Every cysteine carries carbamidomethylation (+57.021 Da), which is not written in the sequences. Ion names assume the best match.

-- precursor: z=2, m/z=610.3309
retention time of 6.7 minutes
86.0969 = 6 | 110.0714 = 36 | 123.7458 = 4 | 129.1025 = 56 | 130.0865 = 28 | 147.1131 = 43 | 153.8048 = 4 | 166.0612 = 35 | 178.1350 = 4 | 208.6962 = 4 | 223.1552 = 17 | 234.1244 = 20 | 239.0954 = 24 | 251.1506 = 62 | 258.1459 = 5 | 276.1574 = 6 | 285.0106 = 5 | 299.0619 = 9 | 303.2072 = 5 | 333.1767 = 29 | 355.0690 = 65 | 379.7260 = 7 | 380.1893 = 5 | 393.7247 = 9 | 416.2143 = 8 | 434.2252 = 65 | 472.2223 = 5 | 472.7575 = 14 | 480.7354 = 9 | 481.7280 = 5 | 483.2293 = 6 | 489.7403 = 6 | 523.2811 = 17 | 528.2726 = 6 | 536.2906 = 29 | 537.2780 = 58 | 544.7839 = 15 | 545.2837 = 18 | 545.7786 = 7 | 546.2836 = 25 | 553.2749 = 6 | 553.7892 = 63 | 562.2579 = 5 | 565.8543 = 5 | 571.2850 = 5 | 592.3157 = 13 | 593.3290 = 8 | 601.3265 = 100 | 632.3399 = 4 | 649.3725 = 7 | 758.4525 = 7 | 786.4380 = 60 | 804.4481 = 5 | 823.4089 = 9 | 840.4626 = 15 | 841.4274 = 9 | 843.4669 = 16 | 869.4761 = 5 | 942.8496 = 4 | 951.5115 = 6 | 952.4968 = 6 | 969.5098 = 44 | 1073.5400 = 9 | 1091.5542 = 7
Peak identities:
| m/z | ion |
|---|---|
| 147.1131 | y1 +K |
| 276.1574 | y2 +E |
| 333.1767 | y3 +G |
| 434.2252 | y4 +T |
| 571.2850 | y5 +H |
| 840.4626 | y7 +RI |
| 969.5098 | y8 +E |
| 553.7892 | y9(2+) +H |
| 251.1506 | b2 +IH |
| 380.1893 | b3 +E |
| 536.2906 | b4 +R |
| 649.3725 | b5 +I |
| 786.4380 | b6 +H |
| 393.7247 | b6(2+) |
| 472.7575 | b8(2+) +TG |
| 1073.5400 | b9 +E |
| 537.2780 | b9(2+) |
| 129.1025 | y1-18 |
| 130.0865 | y1-17 |
| 258.1459 | y2-18 |
| 416.2143 | y4-18 |
| 553.2749 | y5-18 |
| 951.5115 | y8-18 |
| 544.7839 | y9-18(2+) |
| 869.4761 | b7-18 |
| 528.2726 | b9-18(2+) |
| 223.1552 | a2 |
| 601.3265 | p-18(2+) |
| 86.0969 | imm L/I |
| 110.0714 | imm H |
| 545.2837 | y9-18(2+)+i |
Peptide candidates:
1) IHERIHTGEK [weak]
2) LHQ[+0.9840]RIHTGEK [very weak]
3) IHQ[+0.9840]RIHTGEK [very weak]
4) LHQ[+0.9840]RLHTGEK [very weak]

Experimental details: Derived from Homo sapiens. Sample conditions: strain: U2OS; treatment: untreated; time: 0 h; extract: His10-SUMO-2 conjugate purification (denaturing). MS2 fragmentation method: HCD.